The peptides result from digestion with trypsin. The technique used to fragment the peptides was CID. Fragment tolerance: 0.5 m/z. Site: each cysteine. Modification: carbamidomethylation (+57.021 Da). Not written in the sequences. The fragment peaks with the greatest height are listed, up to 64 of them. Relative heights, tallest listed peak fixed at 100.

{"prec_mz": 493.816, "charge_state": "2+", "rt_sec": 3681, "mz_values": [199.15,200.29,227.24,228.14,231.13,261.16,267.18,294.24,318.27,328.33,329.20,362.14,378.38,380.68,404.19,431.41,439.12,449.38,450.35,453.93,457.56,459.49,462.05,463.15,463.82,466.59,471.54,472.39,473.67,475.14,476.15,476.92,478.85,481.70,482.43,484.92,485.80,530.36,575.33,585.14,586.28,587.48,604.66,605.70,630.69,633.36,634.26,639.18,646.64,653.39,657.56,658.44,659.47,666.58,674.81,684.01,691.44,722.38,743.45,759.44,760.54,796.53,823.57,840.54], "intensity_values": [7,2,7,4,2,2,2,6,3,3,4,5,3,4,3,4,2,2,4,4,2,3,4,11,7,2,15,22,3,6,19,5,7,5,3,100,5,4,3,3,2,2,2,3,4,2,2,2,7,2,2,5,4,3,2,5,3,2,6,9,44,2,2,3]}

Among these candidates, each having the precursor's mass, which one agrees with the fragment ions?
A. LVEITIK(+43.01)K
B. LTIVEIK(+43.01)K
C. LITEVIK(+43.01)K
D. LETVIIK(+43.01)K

(C)

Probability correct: 90%
Peak identities: parent-18^2+ (484.92) | y6 (760.54) | a2 (199.15) | b2 (227.24) | y3 (431.41) | y4 (530.36) | b7 (840.54) | b3 (328.33) | y2 (318.27) | b7-17 (823.57)